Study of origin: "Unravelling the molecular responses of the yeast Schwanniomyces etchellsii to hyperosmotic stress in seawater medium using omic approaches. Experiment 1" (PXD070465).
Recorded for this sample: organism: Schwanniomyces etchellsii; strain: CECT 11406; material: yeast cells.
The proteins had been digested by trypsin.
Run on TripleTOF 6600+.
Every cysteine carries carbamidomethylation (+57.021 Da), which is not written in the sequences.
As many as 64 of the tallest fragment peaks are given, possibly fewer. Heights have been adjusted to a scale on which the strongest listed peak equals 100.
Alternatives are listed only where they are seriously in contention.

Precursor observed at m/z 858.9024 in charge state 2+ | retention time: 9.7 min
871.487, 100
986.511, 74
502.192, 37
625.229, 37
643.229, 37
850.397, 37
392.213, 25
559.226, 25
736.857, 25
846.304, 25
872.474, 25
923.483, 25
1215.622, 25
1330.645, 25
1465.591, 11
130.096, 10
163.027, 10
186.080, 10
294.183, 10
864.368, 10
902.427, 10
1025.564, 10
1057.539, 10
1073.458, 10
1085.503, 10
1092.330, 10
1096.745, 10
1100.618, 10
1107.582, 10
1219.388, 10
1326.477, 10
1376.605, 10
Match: NSNADGTADPPVSVSASK
Confidence in the match: probable
PTMs: none; Intensity explained: 52%; Bonds covered: 6 of 17; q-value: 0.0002; Precursor neutral mass: 1715.790 Da; Order not fixed by the main ion series: N1-A4, G6-T7, P10-V14, S15-K18
Peaks accounted for: 871.487 y9, 986.511 y10, 502.192 b5, 643.229 b7-NH3, 850.397 precursor-NH3 2+, 392.213 y4, 1215.622 y13, 1330.645 y14, 1057.539 y11